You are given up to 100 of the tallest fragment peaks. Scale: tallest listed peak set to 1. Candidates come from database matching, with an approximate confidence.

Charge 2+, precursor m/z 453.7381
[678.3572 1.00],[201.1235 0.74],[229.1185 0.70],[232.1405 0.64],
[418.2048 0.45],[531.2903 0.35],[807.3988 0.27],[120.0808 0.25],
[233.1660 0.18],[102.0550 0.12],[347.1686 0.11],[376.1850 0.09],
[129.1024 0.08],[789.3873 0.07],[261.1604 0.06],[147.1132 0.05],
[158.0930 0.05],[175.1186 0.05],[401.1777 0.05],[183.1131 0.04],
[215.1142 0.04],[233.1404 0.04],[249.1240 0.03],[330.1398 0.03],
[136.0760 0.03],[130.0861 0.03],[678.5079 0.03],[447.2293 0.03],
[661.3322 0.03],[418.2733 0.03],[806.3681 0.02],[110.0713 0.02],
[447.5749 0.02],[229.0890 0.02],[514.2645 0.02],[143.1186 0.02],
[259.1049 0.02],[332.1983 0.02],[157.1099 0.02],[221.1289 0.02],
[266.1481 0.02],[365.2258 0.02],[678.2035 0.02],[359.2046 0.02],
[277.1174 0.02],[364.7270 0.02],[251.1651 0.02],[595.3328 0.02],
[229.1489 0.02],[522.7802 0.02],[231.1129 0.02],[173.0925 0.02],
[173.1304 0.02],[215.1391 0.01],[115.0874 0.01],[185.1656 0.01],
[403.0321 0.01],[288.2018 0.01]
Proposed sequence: VEFIADGR [99%]
Calculated monoisotopic mass: 905.4607 Da
Precursor error: +1.1 ppm
Share of listed intensity explained: 88%
Backbone bonds with an ion: 7 of 7
From protein: Cytosol aminopeptidase domain-containing protein (RvY_04715-1, A0A1D1USL8)
Residues: 77-84
Protein's organism: Ramazzottius varieornatus
Residues the ladder does not order: none
Fragment annotation: 102.0550 [Imm-E] | 120.0808 [Imm-F] | 157.1099 [y(1)-H2O] | 158.0930 [y(1)-NH3] | 175.1186 [y(1)] | 201.1235 [a(2)] | 215.1142 [y(2)-NH3] | 229.1185 [b(2)] | 232.1405 [y(2)] | 233.1660 [internal FI-CO] | 249.1240 [internal EF-CO] | 261.1604 [internal FI] | 266.1481 [y(5)++] | 277.1174 [internal EF] | 330.1398 [y(3)-NH3] | 332.1983 [internal FIA] | 347.1686 [y(3)] | 376.1850 [b(3)] | 401.1777 [y(4)-NH3] | 418.2048 [y(4)] | 514.2645 [y(5)-NH3] | 531.2903 [y(5)] | 661.3322 [y(6)-NH3] | 678.3572 [y(6)] | 789.3873 [y(7)-H2O] | 807.3988 [y(7)]

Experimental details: Species listed for the study: Ramazzottius varieornatus and Hypsibius exemplaris. Sample conditions: material: storage cells; treatment: starved 48 h. Cleavage enzyme: trypsin. Run on Orbitrap Exploris 480, fragmented with HCD.